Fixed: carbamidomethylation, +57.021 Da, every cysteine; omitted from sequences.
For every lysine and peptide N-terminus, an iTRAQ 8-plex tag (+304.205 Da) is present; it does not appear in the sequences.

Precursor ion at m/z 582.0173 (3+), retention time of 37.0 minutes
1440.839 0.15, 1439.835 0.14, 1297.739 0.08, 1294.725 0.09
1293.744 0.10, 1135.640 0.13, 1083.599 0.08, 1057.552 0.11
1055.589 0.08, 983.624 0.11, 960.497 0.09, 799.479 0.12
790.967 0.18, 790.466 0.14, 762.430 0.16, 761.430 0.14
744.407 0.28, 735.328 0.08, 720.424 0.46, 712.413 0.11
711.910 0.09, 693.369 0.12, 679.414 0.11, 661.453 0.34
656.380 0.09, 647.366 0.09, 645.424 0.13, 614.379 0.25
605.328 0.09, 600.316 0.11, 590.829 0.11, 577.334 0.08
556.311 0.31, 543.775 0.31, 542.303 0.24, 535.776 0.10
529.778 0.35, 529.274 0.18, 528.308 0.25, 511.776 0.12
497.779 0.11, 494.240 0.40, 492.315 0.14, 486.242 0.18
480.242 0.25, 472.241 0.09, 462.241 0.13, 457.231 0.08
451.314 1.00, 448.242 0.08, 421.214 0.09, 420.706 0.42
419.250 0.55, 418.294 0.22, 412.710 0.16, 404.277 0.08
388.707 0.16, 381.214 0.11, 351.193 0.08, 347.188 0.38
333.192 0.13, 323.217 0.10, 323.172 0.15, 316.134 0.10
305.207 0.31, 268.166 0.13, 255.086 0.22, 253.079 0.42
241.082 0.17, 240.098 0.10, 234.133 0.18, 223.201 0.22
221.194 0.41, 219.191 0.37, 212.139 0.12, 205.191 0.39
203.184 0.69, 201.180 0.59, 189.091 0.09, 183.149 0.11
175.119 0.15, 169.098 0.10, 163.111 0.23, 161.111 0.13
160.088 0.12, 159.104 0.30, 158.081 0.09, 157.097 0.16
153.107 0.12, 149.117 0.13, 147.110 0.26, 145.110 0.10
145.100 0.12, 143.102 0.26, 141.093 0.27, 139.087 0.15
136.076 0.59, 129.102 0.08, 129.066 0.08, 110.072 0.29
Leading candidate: NWRPPQPIK 0.98
Mods: only the fixed ones; Elemental formula: C67[13C]14H130N22[15N]2O18; Mass error: -6.0 ppm; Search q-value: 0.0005; Measured neutral mass: 1743.030 Da; Order taken from the database: P4-Q6
Ion assignments:
- y1, 451.31
- b1, 419.25
- y3, 661.45
- b3-NH3, 744.41
- b6^2+, 542.30
- y6^2+, 492.32
- b3, 761.43
- y6, 983.62
- b7^2+, 590.83
- b8, 1293.74
- b8^2+, 647.37
- b2, 605.33
- a2, 577.33
- b6, 1083.60

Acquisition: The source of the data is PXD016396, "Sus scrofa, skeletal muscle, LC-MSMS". The sample was prepared from Sus scrofa domesticus. Sample details: run type: fraction series; strain: Duroc x Landrace x Large White crossbred; material: longissimus dorsi skeletal muscle; multiplexed diets: control (1.31% lysine), lysine deficiency (0.83% lysine), lysine rescue, pooled reference; fraction: 10. The protease used was trypsin. Instrument: Orbitrap Fusion, HCD.